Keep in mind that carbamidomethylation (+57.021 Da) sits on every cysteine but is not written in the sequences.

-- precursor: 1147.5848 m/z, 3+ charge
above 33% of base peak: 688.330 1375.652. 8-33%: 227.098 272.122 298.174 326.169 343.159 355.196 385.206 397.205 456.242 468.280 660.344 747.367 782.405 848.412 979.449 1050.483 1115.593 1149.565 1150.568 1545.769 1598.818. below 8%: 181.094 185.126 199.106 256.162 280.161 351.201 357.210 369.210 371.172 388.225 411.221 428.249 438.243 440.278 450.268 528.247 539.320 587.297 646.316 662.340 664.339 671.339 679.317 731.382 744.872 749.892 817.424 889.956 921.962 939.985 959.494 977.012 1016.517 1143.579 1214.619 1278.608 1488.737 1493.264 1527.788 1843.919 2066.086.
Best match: IAAEAPTQPHVPEVSAPTVGLPEVAMTTEEAAAR
Estimated probability: 0.99
Modifications: none | Chemical formula: C149H242N40O51S | Explained intensity: 83% | Backbone bonds with an ion: 21 of 33 | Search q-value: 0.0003 | Protein's organism: Pseudomonas phage | Precursor neutral mass: 3439.733 Da | Stretches of unproven order: I1-A2, P6-Q8, P9-H10, P12-E13, V14-S15, P17-V19, A31-R34
Annotated peaks:
185.13 → b2
256.16 → b3
272.12 → internal-AAE
298.17 → internal-PTV
326.17 → internal-VPE
343.16 → internal-AAEA
355.20 → internal-VSAP
385.21 → b4
388.23 → y4
397.21 → internal-GLPE
428.25 → a5
438.24 → b5-H2O
456.24 → b5
468.28 → internal-PTVGL
528.25 → internal-PEVAM
646.32 → y6
660.34 → internal-PTQPHV
662.34 → b13-H2O 2+
671.34 → b13 2+
679.32 → y13-H2O 2+
688.33 → y13 2+
744.87 → y14 2+
747.37 → y7
782.41 → b8
848.41 → y8
889.96 → b18-H2O 2+
921.96 → y18 2+
939.99 → b19-NH3 2+
977.01 → b20 2+
979.45 → y9
1016.52 → b10
1050.48 → y10
1115.59 → b11
1149.57 → y11
1150.57 → y11 isotope
1278.61 → y12
1375.65 → y13
1488.74 → y14
1493.26 → y29 2+
1527.79 → b15
1545.77 → y15
1598.82 → b16
2066.09 → b21

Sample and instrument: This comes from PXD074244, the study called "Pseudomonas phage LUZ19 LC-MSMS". The sample was prepared from Pseudomonas phage LUZ19. Proteomic characterisation of purified virions of the lytic Pseudomonas aeruginosa phage LUZ19, done alongside cryo-electron microscopy of the virion structure and cryo-electron tomography of its attachment to host cells. A single sample was analysed to identify the virion proteins. The proteins underwent trypsin digestion. Measured on impact II.